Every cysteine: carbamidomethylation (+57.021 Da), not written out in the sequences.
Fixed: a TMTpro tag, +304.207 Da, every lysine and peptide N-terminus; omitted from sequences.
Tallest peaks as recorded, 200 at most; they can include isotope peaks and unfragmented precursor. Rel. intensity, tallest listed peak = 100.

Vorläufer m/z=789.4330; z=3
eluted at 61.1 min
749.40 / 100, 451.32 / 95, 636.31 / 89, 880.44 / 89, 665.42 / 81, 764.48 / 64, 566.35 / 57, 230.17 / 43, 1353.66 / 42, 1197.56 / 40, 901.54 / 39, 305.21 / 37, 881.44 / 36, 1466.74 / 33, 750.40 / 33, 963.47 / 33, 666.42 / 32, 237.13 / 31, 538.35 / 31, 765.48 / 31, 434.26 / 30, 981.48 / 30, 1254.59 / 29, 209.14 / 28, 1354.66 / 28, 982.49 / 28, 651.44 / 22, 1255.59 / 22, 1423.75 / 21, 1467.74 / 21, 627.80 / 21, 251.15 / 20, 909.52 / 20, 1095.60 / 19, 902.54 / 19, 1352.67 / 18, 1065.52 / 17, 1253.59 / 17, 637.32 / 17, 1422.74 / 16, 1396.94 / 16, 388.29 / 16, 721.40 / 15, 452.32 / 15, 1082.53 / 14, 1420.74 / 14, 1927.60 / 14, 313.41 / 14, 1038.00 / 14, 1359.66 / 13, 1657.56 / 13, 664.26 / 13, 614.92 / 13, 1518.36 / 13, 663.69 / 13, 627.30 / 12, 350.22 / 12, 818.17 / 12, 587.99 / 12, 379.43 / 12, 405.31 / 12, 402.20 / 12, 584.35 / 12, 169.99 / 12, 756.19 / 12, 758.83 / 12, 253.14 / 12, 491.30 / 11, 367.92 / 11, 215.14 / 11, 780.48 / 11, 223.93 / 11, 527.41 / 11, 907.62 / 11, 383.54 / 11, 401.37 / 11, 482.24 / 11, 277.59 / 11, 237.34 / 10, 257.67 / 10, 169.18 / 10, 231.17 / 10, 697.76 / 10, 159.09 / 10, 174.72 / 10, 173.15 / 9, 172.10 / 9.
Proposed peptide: ESDIMTTNGVIHVVDK
Estimated probability: 99%
PTMs: only the fixed ones
Formula: C90[13C]14H174N22[15N]4O33S
Theoretical neutral mass: 2365.2808 Da
Precursor mass error: -1.6 ppm
Bond coverage: 13 of 15
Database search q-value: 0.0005
Protein: Periostin (POSTN, Q15063)
Residues: 611-626
Neutral mass: 2365.277 Da
Stretches of unproven order: S2-D3, N8-G9
Assigned peaks:
- int. HV-CO, 209.14
- int. HV, 237.13
- int. IH, 251.15
- intact tag, 305.21
- int. VIH, 350.22
- b1, 434.26
- y1, 451.32
- y1 isotope, 452.32
- y2, 566.35
- b3, 636.31
- b3 isotope, 637.32
- y3, 665.42
- y3 isotope, 666.42
- a4, 721.40
- b4, 749.40
- b4 isotope, 750.40
- y4, 764.48
- y4 isotope, 765.48
- b5, 880.44
- b5 isotope, 881.44
- y5, 901.54
- y5 isotope, 902.54
- b6-H2O, 963.47
- b6, 981.48
- b6 isotope, 982.49
- b7, 1082.53
- b9, 1253.59
- b10, 1352.67

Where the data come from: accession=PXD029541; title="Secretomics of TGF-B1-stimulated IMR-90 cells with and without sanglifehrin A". Source species: Homo sapiens. The sample: strain: IMR-90; material: lung fibroblast culture supernatant (secretome); method: TMT multiplexed, Orbitrap Fusion Lumos; extract: tryptic peptides. Proteins were proteolysed with trypsin.